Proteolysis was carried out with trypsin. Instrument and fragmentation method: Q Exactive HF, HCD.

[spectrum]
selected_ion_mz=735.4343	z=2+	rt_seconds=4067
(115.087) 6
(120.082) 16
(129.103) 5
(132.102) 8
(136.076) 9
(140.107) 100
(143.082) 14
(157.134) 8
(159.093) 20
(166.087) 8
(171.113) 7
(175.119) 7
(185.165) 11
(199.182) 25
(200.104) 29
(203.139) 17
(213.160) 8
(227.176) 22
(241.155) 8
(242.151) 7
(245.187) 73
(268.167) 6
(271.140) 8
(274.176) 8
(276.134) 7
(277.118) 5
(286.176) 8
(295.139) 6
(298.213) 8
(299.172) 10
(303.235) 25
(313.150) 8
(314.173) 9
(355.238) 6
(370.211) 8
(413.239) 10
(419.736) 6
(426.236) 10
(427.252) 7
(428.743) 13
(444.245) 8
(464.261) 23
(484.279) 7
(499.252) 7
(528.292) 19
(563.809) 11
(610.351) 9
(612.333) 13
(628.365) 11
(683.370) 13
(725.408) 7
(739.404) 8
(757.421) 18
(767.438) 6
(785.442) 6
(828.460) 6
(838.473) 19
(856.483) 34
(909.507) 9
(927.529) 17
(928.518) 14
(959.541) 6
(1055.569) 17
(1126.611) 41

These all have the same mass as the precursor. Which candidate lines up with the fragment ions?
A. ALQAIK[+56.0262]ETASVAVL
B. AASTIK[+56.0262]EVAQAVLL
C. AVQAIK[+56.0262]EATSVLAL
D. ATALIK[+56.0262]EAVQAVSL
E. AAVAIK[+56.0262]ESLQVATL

B

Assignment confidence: 0.90
Annotated peaks: a(2) = 115.09, y(1) = 132.10, b(2) = 143.08, VA internal = 171.11, VL-28 internal = 185.17, AQ internal = 200.10, VL internal = 213.16, y(2)-18 = 227.18, y(2) = 245.19, AQA internal = 271.14, K[+56.0262]E-28 internal = 286.18, IK[+56.0262] internal = 298.21, VAQ internal = 299.17, b(4)-18 = 313.15, K[+56.0262]E internal = 314.17, VAQA internal = 370.21, K[+56.0262]EV internal = 413.24, b(8)-18^2 = 419.74, b(5)-18 = 426.24, b(8)^2 = 428.74, b(5) = 444.25, b(9)^2 = 464.26, K[+56.0262]EVA internal = 484.28, b(10)^2 = 528.29, b(11)^2 = 563.81, b(6)-18 = 610.35, b(6) = 628.37, b(7)-18 = 739.40, b(7) = 757.42, b(8)-18 = 838.47, b(8) = 856.48, b(9)-18 = 909.51, b(9) = 927.53, b(10) = 1055.57, b(11) = 1126.61